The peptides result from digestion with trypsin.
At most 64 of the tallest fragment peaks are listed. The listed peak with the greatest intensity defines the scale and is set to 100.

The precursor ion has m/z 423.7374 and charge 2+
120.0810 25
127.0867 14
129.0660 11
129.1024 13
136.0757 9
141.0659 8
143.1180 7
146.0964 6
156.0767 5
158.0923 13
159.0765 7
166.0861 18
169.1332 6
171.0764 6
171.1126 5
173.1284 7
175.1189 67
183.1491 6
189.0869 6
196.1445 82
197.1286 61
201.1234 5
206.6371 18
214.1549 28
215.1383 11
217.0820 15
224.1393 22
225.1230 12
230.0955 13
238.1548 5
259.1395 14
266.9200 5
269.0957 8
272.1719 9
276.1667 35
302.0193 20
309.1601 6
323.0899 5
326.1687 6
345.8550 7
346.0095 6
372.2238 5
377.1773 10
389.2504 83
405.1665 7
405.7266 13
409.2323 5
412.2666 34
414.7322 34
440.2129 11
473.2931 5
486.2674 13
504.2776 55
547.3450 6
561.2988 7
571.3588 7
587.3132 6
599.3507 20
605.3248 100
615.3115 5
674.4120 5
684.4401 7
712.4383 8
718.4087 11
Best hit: QLTDLTR (99%)
Molecular formula: C35H63N11O13 | Calculated mass: 845.4607 Da | Error: -0.5 ppm | Explained intensity: 56% | Measured neutral mass: 845.460 Da | Stretches of unproven order: none
Annotated peaks:
120.0810 25 none
127.0867 14 none
129.0660 11 none
129.1024 13 none
136.0757 9 none
141.0659 8 none
143.1180 7 none
146.0964 6 none
156.0767 5 none
158.0923 13 y1-NH3
159.0765 7 none
166.0861 18 none
169.1332 6 none
171.0764 6 none
171.1126 5 none
173.1284 7 none
175.1189 67 y1
183.1491 6 none
189.0869 6 internal-TD-CO
196.1445 82 none
197.1286 61 internal-LT-H2O
201.1234 5 none
206.6371 18 none
214.1549 28 a2
215.1383 11 internal-LT
217.0820 15 internal-TD
224.1393 22 b2-H2O
225.1230 12 b2-NH3
230.0955 13 none
238.1548 5 none
259.1395 14 y2-NH3
266.9200 5 none
269.0957 8 none
272.1719 9 none
276.1667 35 y2
302.0193 20 none
309.1601 6 none
323.0899 5 none
326.1687 6 b3-NH3
345.8550 7 none
346.0095 6 none
372.2238 5 y3-NH3
377.1773 10 none
389.2504 83 y3
405.1665 7 none
405.7266 13 none
409.2323 5 none
412.2666 34 none
414.7322 34 prec-H2O(2+)
440.2129 11 b4-H2O
473.2931 5 none
486.2674 13 y4-H2O
504.2776 55 y4
547.3450 6 none
561.2988 7 none
571.3588 7 none
587.3132 6 y5-H2O
599.3507 20 none
605.3248 100 y5
615.3115 5 none
674.4120 5 none
684.4401 7 none
712.4383 8 none
718.4087 11 y6